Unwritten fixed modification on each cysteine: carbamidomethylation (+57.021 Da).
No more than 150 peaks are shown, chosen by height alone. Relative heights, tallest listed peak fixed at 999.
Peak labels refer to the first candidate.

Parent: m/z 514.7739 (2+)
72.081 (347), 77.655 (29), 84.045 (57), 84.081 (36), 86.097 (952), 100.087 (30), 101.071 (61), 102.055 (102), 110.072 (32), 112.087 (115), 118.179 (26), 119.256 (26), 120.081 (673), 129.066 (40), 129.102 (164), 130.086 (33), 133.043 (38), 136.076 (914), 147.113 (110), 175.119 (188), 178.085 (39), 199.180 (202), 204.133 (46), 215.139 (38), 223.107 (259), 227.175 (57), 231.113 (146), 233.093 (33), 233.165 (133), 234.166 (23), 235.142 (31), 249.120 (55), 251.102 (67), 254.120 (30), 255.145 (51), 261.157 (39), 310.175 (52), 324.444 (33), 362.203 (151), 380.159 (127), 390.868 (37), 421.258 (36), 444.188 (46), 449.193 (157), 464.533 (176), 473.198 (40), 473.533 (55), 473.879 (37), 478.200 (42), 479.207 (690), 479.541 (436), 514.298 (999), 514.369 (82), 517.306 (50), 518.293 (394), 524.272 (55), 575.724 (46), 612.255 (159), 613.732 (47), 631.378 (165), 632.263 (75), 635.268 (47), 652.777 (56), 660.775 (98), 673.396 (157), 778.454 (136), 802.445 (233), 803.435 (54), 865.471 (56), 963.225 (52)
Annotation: 147.11 is y1 +K | 204.13 is y2 +G | 362.20 is y4 +GT | 518.29 is y6 +GV | 631.38 is y7 +I | 778.45 is y8 +F | 865.47 is y9 +S | 251.10 is b2 +YS | 129.10 is y1-H2O | 130.09 is y1-NH3 | 233.09 is b2-H2O | 380.16 is b3-H2O | 223.11 is a2 | 233.17 is int FI-CO | 261.16 is int FI | 72.08 is imm V | 84.08 is imm K-NH3 | 86.10 is imm L/I | 120.08 is imm F | 136.08 is imm Y | 234.17 is int FI-CO M+1
Hits: {"YSFIGVGTGK": "99%"}
Modifications: none | Molecular formula: C48H73N11O14 | Monoisotopic mass: 1027.5338 Da | Mass error: -0.6 ppm | Intensity explained: 47% | Bond coverage: 7 of 9 | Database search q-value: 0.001 | Measured neutral mass: 1027.533 Da | Order not shown by the fragments: G5-V6, G7-T8

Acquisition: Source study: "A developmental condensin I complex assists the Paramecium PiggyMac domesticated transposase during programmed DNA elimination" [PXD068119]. This one is from Paramecium tetraurelia. The proteins were cleaved with trypsin. Instrument of acquisition: timsTOF Pro 2.